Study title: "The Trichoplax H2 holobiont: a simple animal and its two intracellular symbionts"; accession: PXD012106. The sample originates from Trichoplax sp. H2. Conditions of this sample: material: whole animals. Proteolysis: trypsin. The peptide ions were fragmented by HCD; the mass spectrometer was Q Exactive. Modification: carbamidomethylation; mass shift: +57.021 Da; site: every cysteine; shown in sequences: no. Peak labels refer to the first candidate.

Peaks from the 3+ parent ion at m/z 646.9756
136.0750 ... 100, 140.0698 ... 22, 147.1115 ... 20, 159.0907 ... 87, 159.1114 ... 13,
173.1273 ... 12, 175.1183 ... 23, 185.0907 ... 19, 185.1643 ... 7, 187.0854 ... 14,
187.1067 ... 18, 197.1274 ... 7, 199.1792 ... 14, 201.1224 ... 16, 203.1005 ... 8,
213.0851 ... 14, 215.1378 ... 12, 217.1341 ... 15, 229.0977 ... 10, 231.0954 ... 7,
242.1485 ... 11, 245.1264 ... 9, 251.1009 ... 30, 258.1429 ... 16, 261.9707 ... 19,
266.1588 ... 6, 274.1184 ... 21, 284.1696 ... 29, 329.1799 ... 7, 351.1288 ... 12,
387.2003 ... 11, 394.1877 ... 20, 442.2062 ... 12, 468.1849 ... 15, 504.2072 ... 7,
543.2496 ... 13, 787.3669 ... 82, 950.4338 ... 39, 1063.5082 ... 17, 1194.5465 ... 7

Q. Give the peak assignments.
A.
147.1115: y1
284.1696: y2
543.2496: y5
787.3669: y7
394.1877: y7^2+
950.4338: y8
1063.5082: y9
1194.5465: y10
231.0954: b2
504.2072: b4
266.1588: y2-H2O
213.0851: b2-H2O
203.1005: a2
159.1114: internal SV-CO
187.1067: internal SV
217.1341: internal PF-CO
242.1485: internal VAA
245.1264: internal PF
258.1429: internal SVA
274.1184: internal WS
329.1799: internal SVAA
387.2003: internal AAMI
136.0750: imm(Y)
159.0907: imm(W)

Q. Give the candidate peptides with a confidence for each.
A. ETWSVAAMIYPFSGDHK
Conf.: 0.99